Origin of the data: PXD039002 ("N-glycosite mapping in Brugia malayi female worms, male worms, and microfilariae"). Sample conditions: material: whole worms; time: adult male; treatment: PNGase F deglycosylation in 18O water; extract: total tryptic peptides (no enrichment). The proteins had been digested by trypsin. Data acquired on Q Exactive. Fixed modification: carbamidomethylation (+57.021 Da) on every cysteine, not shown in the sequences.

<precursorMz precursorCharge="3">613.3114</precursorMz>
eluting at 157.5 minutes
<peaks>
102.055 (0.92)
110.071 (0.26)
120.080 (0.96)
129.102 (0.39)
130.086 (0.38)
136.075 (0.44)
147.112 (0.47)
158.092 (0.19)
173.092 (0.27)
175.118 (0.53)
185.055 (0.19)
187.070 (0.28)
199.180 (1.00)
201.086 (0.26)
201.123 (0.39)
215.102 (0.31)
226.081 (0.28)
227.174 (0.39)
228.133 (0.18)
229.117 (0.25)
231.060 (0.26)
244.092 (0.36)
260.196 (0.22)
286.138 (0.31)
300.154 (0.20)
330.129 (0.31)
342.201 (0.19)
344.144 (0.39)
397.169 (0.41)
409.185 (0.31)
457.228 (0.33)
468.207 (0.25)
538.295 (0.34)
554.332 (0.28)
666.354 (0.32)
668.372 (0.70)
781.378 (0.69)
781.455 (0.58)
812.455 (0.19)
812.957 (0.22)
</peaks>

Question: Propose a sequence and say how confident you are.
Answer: LIDDVEENELNFFIK, firm, 99%

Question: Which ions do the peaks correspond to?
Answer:
102.055,immonium E
120.080,immonium F
129.102,y1-H2O
130.086,y1-NH3
147.112,y1
199.180,a2
227.174,b2
260.196,y2
330.129,internal DDV
342.201,b3
344.144,internal IDD
409.185,internal NFF
457.228,b4
554.332,y4
668.372,y5
781.455,y6